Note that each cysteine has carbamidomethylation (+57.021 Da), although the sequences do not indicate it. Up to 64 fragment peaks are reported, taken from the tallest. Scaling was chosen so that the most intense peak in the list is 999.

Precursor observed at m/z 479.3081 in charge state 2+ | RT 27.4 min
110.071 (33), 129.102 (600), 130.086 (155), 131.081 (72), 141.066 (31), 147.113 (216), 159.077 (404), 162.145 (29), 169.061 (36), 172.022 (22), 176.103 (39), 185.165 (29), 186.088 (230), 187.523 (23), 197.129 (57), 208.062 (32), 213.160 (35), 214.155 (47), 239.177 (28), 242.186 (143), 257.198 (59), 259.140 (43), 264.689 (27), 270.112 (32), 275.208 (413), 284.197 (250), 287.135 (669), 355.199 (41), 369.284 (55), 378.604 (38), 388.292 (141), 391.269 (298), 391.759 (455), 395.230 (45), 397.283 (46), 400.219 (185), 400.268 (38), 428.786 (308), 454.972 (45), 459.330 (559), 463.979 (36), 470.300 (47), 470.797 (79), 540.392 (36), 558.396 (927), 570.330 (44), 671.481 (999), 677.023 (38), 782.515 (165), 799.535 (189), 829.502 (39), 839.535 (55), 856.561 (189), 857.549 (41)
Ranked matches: {"TGQIVAIKK": "probable", "TGQLVALKK": "unlikely"}
Mods: none
Molecular formula: C43H80N12O12
Mass error: -0.2 ppm
Neutral mass: 956.602 Da
Residues the ladder does not order: none
Marked peaks for the first candidate: 129.102 [y1-H2O]; 130.086 [y1-NH3]; 131.081 [a2]; 141.066 [b2-H2O]; 147.113 [y1]; 159.077 [b2]; 185.165 [int. IV-CO]; 186.088 [int. GQ]; 213.160 [int. IV]; 242.186 [int. IK]; 257.198 [y2-H2O]; 259.140 [a3]; 270.112 [b3-NH3]; 275.208 [y2]; 284.197 [int. IVA]; 287.135 [b3]; 388.292 [y3]; 391.759 [y7-NH3²⁺]; 397.283 [int. IVAI]; 400.219 [b4]; 428.786 [y8²⁺]; 459.330 [y4]; 470.300 [p-H2O²⁺]; 470.797 [p-NH3²⁺]; 558.396 [y5]; 671.481 [y6]; 782.515 [y7-NH3]; 799.535 [y7]; 839.535 [y8-NH3]; 856.561 [y8]

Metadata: Sample species: Homo sapiens. The fragments were produced by HCD.